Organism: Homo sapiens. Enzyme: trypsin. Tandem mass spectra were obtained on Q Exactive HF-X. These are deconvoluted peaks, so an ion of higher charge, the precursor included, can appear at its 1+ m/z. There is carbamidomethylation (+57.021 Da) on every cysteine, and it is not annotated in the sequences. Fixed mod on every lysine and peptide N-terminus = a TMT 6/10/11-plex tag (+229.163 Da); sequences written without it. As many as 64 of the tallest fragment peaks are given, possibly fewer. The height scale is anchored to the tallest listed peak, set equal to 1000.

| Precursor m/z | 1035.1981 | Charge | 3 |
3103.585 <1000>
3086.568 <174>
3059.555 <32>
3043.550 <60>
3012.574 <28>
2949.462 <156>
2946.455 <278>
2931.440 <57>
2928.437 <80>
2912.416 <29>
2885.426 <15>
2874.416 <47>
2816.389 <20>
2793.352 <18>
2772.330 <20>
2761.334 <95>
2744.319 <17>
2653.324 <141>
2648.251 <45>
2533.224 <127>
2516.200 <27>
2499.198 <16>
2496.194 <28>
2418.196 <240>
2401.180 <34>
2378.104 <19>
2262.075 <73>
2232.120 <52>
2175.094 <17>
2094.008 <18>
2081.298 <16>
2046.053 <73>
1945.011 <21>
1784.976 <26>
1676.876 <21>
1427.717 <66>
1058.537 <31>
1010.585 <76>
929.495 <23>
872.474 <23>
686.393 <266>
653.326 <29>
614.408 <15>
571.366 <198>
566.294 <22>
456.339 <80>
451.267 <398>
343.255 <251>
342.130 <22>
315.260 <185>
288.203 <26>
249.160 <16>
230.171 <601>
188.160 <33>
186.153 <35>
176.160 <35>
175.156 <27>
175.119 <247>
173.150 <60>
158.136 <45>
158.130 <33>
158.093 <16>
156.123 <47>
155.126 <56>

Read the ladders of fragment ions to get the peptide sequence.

For precursor m/z 1035.1981 and charge 3+: neutral mass 3102.572 Da.

y ladder, read from the C-terminal end, beginning with water plus a proton (19.018):
y1 175.119: +156.101 = R
y2 288.203: +113.084 = L/I
y3 451.267: +163.064 = Y
y4 566.294: +115.027 = D
y5 653.326: +87.032 = S
y6 1010.585: +357.259 = K(+229.16)
y ion 1427.717: +417.132 = residues not identified by this step
y ion 1784.976: +357.259 = K(+229.16)
y ion 1945.011: +160.035 = C(+57.02)
y ion 2046.053: +101.042 = T
y ion 2175.094: +129.041 = E
y ion 2232.120: +57.026 = G
y ion 2418.196: +186.076 = W
y ion 2533.224: +115.028 = D
y ion 2648.251: +115.027 = D
y ion 2761.334: +113.083 = L/I
Going from the last y ion to the whole peptide (MH+): 342.25 = L/I with the terminal +229.16

The b series is read from the N-terminus and starts from a proton (1.007):
b1 343.255: +342.248 = L/I with the terminal +229.16
b2 456.339: +113.084 = L/I
b3 571.366: +115.027 = D
b4 686.393: +115.027 = D
b5 872.474: +186.081 = W
b6 929.495: +57.021 = G
b7 1058.537: +129.042 = E
b ion 1676.876: +618.339 = residues not identified by this step
b ion 2094.008: +417.132 = residues not identified by this step
b ion 2653.324: +559.316 = residues not identified by this step
b ion 2816.389: +163.065 = Y
Gap from the last b ion to MH+ - H2O: 269.18 = possibly L/I + R

What the steps support is LLDDWGETCK{417.132}KSDYLR; they leave the rest open. I and L are not distinguished.

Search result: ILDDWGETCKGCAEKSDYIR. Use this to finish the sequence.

417.132: GC(cam)AE, 417.132 by calculation
Whole peptide: calculated 3102.572 Da, measured 3102.572.

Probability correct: 99%
Assigned peaks:
  158.093 y1-NH3
  175.119 y1
  230.171 tag ion
  288.203 y2
  315.260 a1
  343.255 b1
  451.267 y3
  456.339 b2
  566.294 y4
  571.366 b3
  653.326 y5
  686.393 b4
  872.474 b5
  929.495 b6
  1010.585 y6
  1058.537 b7
  1427.717 y10
  1676.876 b10
  1784.976 y11
  1945.011 y12
  2046.053 y13
  2094.008 b14
  2175.094 y14
  2232.120 y15
  2401.180 y16-NH3
  2418.196 y16
  2516.200 y17-NH3
  2533.224 y17
  2648.251 y18
  2653.324 b17
  2744.319 y19-NH3
  2761.334 y19
  2816.389 b18
  3103.585 precursor